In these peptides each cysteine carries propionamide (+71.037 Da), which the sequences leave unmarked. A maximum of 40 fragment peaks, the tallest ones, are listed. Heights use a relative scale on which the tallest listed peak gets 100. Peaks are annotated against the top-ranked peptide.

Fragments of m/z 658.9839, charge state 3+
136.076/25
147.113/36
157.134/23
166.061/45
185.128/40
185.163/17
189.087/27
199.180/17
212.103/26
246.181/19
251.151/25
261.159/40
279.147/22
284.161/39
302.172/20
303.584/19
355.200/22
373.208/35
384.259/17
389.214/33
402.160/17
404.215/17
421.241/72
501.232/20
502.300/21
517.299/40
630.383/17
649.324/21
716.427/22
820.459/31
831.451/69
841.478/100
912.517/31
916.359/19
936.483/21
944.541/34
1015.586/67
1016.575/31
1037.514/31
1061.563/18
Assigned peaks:
* 147.113 = y1
* 261.159 = y2
* 402.160 = b4
* 404.215 = y3
* 421.241 = y7++
* 501.232 = b5
* 517.299 = y4
* 630.383 = y5
* 841.478 = y7
* 912.517 = y8
* 916.359 = b10
Best candidate: DATNVGDEGGFAPNILE[Methyl]NK 90%
PTMs: methylation on E17; Chemical formula: C84H131N23O32; Calculated monoisotopic mass: 1973.9330 Da; Cleavages seen: 10 of 18; Observed mass: 1973.930 Da; Residues whose order the peaks leave open: D1-N4, G6-G10, P13-N14

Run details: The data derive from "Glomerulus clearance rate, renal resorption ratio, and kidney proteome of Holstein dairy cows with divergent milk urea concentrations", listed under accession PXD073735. Source organism: Bos taurus. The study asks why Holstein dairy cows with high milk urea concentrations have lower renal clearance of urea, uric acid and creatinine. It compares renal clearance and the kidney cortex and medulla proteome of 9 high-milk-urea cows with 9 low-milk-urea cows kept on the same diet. Conditions of this sample: strain: German Holstein; material: kidney cortex and medulla; medium: total mixed ration, 15% crude protein. Digestion: trypsin. Data acquired on Q Exactive HF.